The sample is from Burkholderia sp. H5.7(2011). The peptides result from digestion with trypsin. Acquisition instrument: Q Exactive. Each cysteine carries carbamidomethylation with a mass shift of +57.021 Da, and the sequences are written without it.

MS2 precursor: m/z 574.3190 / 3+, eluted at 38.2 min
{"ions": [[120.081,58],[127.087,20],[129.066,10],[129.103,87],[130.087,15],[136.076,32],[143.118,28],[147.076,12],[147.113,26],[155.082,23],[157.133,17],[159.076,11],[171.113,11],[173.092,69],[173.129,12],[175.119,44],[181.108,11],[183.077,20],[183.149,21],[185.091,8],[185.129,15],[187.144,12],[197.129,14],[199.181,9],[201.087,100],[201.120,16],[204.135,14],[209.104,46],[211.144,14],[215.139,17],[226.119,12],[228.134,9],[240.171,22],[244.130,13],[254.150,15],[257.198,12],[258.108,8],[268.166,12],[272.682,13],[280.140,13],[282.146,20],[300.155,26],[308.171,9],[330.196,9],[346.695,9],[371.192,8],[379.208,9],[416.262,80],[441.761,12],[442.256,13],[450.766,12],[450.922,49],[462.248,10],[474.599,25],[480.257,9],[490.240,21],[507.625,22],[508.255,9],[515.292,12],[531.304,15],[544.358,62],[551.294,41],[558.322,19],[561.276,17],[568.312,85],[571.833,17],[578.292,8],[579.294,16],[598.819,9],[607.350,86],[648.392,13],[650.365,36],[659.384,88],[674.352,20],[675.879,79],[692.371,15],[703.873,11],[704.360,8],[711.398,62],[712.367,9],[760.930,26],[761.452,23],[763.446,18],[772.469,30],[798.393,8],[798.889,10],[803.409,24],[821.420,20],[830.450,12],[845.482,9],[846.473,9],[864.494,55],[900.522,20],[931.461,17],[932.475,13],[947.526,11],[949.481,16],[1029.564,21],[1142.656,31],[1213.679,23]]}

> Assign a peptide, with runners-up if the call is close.
EAVAHAIEQLDKGALR
Confidence in the match: 0.99

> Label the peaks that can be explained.
internal GA	129.07
internal AV-CO	143.12
internal AI-CO	157.13
internal AV	171.11
a(2)	173.09
y(1)	175.12
internal AH-CO	181.11
b(2)-H2O	183.08
internal AI	185.13
b(2)	201.09
internal AH	209.10
internal DK	244.13
internal EQ	258.11
y(5) 2+	272.68
internal AHA	280.14
b(3)-H2O	282.15
b(3)	300.16
internal VAH	308.17
y(6) 2+	330.20
b(7) 2+	346.70
b(4)	371.19
internal AVAH	379.21
y(4)	416.26
y(8)-H2O 2+	441.76
y(8)-NH3 2+	442.26
y(8) 2+	450.77
y(13) 3+	474.60
a(5)	480.26
b(5)-H2O	490.24
y(14) 3+	507.63
b(5)	508.26
y(9) 2+	515.29
y(15) 3+	531.30
y(5)	544.36
a(6)	551.29
b(6)-H2O	561.28
precursor-H2O 3+	568.31
y(10) 2+	571.83
b(6)	579.29
y(11) 2+	607.35
y(6)	659.38
y(12) 2+	675.88
b(7)	692.37
y(13) 2+	711.40
y(14) 2+	760.93
y(7)	772.47
b(8)-H2O	803.41
b(8)	821.42
y(8)	900.52
b(9)-H2O	931.46
b(9)	949.48
y(9)	1029.56
y(10)	1142.66
y(11)	1213.68